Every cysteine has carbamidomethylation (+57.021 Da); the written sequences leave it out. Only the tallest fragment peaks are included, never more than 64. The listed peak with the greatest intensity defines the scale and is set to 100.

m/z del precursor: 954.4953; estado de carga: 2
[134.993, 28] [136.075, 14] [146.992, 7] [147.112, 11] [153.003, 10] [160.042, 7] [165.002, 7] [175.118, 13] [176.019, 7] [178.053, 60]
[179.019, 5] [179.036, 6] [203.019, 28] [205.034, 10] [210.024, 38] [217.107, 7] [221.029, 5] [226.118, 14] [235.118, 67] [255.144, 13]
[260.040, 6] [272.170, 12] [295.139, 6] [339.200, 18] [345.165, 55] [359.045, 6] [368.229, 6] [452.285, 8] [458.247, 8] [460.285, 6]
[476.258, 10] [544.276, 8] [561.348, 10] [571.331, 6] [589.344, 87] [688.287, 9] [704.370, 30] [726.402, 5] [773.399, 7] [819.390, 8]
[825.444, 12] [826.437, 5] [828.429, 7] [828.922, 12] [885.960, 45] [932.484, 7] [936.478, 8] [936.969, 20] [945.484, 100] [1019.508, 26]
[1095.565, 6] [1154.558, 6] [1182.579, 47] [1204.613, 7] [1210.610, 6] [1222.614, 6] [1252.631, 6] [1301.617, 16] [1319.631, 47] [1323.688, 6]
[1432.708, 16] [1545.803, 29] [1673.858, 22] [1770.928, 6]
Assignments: 175.118 y1 +R | 272.170 y2 +P | 704.370 y6 | 819.390 y7 +D | 932.484 y8 +I | 1019.508 y9 +S | 1182.579 y10 +Y | 1432.708 y12 +LH | 1545.803 y13 +L | 773.399 y13(2+) | 1673.858 y14 +Q | 1770.928 y15 +P | 885.960 y15(2+) | 235.118 b2 +HP | 476.258 b4 +QL | 589.344 b5 +L | 726.402 b6 +H | 1204.613 b10 | 1319.631 b11 +D | 255.144 y2-NH3 | 368.229 y3-NH3 | 828.429 y14-H2O(2+) | 828.922 y14-NH3(2+) | 217.107 b2-H2O | 345.165 b3-H2O | 458.247 b4-H2O | 571.331 b5-H2O | 1301.617 b11-H2O | 561.348 a5 | 945.484 parent-H2O(2+) | 226.118 internal PQ | 339.200 internal PQL | 452.285 internal PQLL | 136.075 imm. Y
Candidate sequences:
1. HPQLLHYSIDDGFLPR [99%]
Monoisotopic mass: 1906.9690 Da; Intensity explained: 69%; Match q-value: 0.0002; Stretches of unproven order: G12-L14

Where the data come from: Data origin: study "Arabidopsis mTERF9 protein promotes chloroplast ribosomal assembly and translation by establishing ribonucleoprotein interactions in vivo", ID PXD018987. Origin (species): Arabidopsis thaliana. Enzymatic digestion was performed using trypsin. Analysis was carried out on Q Exactive.